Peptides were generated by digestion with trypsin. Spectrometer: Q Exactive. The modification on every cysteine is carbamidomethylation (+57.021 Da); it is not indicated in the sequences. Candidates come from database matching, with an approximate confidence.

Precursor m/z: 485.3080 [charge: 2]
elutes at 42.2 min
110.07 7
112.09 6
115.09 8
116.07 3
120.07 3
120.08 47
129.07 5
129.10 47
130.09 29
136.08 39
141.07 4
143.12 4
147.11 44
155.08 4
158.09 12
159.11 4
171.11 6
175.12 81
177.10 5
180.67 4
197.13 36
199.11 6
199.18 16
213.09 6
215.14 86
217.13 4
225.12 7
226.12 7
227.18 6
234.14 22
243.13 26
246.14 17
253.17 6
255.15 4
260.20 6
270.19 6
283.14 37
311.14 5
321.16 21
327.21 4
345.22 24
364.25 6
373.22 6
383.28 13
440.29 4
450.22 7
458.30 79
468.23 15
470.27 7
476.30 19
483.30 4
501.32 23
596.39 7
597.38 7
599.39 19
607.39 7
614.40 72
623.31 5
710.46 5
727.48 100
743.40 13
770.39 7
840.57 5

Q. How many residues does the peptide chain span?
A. The peptide has 8 residues.

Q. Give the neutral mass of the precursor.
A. It comes to 968.601 Da, via (m/z − 1.00728) × 2.

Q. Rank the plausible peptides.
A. ELLLRPTK
ID confidence: 0.99

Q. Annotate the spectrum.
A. 727.48 -> y6 | 215.14 -> a2 | 614.40 -> y5 | 129.10 -> y1-H2O | 147.11 -> y1 | 130.09 -> y1-NH3 | 243.13 -> b2 | 345.22 -> y3 | 501.32 -> y4 | 476.30 -> precursor-H2O(2+) | 199.18 -> int. LL-CO | 383.28 -> int. LLR | 225.12 -> b2-H2O | 596.39 -> y5-H2O | 597.38 -> y5-NH3 | 607.39 -> b5-H2O | 171.11 -> int. PT-CO | 227.18 -> int. LL | 112.09 -> imm(R-NH3) | 364.25 -> y6(2+) | 270.19 -> int. LR | 199.11 -> int. PT | 710.46 -> y6-NH3 | 840.57 -> y7 | 483.30 -> y4-H2O | 327.21 -> y3-H2O

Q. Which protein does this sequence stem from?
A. Major facilitator superfamily (MFS) profile domain-containing protein (A0A3Q7FJS5), residues 263 to 270; the same sequence is also encoded elsewhere (other genes: 1).

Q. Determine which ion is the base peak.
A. m/z 727.48 represents y6, namely the last 6 residues (LLRPTK), charge 1+.

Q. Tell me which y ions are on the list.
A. y1, y3, y4, y5, y6 and y7.

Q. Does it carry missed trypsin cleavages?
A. The peptide contains none.